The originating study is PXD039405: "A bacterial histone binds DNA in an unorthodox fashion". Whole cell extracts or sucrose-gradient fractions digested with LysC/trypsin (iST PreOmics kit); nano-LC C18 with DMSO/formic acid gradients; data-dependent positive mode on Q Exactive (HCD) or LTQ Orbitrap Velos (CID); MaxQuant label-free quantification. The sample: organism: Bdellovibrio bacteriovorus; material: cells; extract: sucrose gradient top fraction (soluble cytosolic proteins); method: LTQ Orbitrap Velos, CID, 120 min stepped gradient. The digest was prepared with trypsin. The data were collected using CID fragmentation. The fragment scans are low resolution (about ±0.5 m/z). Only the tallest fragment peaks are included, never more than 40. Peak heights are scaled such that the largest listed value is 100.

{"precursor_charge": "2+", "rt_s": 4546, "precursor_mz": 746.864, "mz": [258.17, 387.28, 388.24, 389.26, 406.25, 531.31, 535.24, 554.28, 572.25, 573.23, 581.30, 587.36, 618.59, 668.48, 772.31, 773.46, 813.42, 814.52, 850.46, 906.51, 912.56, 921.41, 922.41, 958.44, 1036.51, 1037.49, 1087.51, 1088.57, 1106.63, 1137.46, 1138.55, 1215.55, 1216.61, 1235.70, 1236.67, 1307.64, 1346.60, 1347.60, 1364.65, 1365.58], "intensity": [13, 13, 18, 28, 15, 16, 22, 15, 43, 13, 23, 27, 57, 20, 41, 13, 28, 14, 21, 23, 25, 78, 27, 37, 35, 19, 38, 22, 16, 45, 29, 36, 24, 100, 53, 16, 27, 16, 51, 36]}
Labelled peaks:
| m/z | ion |
|---|---|
| 921.41 | y7 |
| 1364.65 | y12 |
| 1137.46 | y9 |
| 572.25 | b6 |
| 772.31 | b8 |
| 1087.51 | b10 |
| 958.44 | b9 |
| 1215.55 | b11 |
| 1365.58 | y12 M+1 |
| 1036.51 | y8 |
| 1138.55 | y9 M+1 |
| 389.26 | y3-NH3 |
| 1346.60 | b12 |
| 922.41 | y7 M+1 |
| 1216.61 | b11 M+1 |
| 1088.57 | b10 M+1 |
| 535.24 | y4 |
| 850.46 | y6 |
| 1037.49 | y8 M+1 |
| 388.24 | y3-H2O |
| 1307.64 | y11 |
| 406.25 | y3 |
| 554.28 | b6-H2O |
| 573.23 | b6 M+1 |
| 773.46 | b8 M+1 |
Match: KGGLTDAEWEQMK - 90%
Mods: none | Elemental formula: C64H101N17O22S | Calculated monoisotopic mass: 1491.7028 Da | Bond coverage: 11 of 12 | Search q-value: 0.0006 | Observed mass: 1491.713 Da